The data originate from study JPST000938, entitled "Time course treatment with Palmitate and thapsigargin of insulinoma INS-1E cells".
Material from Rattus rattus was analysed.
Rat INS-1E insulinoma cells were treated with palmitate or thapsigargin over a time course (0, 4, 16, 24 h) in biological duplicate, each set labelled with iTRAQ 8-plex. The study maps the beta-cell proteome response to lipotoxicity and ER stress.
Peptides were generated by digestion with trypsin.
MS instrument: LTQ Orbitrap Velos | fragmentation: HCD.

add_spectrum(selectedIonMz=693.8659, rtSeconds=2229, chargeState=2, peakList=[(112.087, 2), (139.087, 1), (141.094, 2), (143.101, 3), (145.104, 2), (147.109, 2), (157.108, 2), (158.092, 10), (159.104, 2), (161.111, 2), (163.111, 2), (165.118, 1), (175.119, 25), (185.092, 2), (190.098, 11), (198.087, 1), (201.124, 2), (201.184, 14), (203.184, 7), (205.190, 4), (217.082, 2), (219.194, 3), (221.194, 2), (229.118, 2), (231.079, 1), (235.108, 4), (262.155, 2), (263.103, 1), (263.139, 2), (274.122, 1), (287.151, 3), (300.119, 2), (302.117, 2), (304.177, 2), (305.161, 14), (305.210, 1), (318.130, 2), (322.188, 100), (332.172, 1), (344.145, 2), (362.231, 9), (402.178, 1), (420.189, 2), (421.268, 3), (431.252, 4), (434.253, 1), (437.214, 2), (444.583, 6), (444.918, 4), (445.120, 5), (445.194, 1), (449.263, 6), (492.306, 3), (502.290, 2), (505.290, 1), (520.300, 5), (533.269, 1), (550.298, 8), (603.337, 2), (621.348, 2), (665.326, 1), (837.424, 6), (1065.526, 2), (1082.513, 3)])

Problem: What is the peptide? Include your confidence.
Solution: (itraq8)-GSATTDLDFR (fairly confident, 90%)

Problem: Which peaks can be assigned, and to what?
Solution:
  175.119 y(1)
  322.188 y(2)
  437.214 y(3)
  550.298 y(4)
  665.326 y(5)
  362.231 b(1)
  449.263 b(2)
  520.300 b(3)
  621.348 b(4)
  837.424 b(6)
  1065.526 b(8)
  157.108 y(1)-H2O
  158.092 y(1)-NH3
  304.177 y(2)-H2O
  305.161 y(2)-NH3
  420.189 y(3)-NH3
  533.269 y(4)-NH3
  431.252 b(2)-H2O
  502.290 b(3)-H2O
  603.337 b(4)-H2O
  421.268 a(2)
  492.306 a(3)
  201.124 DL-CO internal
  217.082 TD internal
  229.118 DL internal
  235.108 DF-CO internal
  263.103 DF internal
  300.119 TTD-H2O internal
  318.130 TTD internal
  344.145 DLD internal
  445.194 TDLD internal
  112.087 R-NH3 immonium
  305.210 cleaved tag

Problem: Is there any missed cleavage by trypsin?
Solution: None present.

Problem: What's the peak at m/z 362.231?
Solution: Assignment for m/z 362.231: b(1), i.e. the first residue (G), charge 1+.

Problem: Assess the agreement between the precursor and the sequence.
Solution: A theoretical m/z of 693.8620 puts the error at +5.7 ppm.

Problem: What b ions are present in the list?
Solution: b1, b2, b3, b4, b6 and b8.